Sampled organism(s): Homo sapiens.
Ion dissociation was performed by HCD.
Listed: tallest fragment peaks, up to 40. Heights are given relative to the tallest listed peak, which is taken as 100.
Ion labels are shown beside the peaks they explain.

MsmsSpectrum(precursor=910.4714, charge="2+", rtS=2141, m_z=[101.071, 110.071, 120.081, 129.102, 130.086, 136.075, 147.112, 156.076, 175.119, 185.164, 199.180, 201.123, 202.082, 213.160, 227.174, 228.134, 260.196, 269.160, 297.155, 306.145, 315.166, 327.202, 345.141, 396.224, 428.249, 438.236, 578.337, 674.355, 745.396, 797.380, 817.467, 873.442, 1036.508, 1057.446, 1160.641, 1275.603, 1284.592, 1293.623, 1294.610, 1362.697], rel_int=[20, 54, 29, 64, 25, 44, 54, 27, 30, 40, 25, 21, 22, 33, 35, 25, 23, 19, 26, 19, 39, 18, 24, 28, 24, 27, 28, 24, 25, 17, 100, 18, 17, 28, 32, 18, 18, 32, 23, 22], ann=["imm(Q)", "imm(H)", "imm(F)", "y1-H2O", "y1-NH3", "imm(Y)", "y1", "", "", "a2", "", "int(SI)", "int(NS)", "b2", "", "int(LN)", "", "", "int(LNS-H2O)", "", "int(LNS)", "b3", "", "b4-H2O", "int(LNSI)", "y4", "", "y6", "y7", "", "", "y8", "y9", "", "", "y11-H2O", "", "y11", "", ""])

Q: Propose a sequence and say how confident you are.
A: VLNSIEQYQAHVSGFK
Probability: 99%

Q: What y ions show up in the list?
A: y1, y4, y6, y7, y8, y9 and y11.

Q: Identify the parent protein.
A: Zinc finger protein 346 (ZNF346, Q9UL40), residues 247 to 262.

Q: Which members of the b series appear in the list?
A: b2 and b3.